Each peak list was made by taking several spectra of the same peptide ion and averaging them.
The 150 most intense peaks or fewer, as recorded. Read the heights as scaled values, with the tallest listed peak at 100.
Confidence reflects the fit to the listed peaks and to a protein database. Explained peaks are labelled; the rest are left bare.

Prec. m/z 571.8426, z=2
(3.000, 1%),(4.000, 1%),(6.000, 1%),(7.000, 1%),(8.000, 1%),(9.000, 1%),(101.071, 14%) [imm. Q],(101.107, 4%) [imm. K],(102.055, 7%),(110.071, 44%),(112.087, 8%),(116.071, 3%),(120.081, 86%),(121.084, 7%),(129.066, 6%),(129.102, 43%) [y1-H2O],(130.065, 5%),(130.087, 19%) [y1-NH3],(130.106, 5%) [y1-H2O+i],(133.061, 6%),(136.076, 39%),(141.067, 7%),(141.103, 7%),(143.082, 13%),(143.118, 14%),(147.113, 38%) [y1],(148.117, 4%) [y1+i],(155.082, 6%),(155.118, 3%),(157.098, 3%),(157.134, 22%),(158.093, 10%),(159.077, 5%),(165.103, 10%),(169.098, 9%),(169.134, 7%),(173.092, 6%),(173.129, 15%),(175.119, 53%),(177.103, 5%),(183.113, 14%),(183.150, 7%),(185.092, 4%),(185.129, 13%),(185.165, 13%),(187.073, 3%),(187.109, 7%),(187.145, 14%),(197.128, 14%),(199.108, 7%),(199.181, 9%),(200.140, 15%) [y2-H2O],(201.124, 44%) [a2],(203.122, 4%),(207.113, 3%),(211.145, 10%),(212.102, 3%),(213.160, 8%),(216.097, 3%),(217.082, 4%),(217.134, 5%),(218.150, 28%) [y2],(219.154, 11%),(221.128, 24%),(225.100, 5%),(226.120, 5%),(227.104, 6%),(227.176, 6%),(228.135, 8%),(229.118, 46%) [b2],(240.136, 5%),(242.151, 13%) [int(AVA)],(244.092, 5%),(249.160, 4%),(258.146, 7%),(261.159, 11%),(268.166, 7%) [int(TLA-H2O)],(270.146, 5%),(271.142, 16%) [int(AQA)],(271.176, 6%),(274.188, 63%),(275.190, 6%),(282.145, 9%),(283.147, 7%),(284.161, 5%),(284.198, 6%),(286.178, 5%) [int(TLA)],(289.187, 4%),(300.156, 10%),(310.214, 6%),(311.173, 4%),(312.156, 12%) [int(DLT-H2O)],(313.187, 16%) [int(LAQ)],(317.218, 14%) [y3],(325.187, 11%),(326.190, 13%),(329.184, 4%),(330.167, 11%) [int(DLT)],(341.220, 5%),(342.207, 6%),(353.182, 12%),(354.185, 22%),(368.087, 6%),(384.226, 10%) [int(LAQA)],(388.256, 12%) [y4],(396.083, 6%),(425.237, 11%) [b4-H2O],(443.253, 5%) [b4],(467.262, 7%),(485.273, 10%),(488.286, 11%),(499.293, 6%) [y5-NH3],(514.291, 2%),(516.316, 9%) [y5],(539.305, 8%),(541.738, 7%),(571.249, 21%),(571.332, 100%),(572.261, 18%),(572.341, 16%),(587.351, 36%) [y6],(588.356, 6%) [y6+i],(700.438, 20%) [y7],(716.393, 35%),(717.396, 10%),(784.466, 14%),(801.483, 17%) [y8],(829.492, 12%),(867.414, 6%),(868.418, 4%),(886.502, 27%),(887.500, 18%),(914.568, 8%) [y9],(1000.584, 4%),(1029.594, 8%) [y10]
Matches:
1. IDLTLAQAVAK: 0.99
Modifications: none | Chemical formula: C51H91N13O16 | Monoisotopic mass: 1141.6707 Da | Share of listed intensity explained: 29% | Bond coverage: 10 of 10 | Protein: Catalase HPII (katE, P21179) | Position in protein: 550-560 | Organism: Escherichia coli

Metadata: The sample was taken from Escherichia coli. Fragmentation: HCD.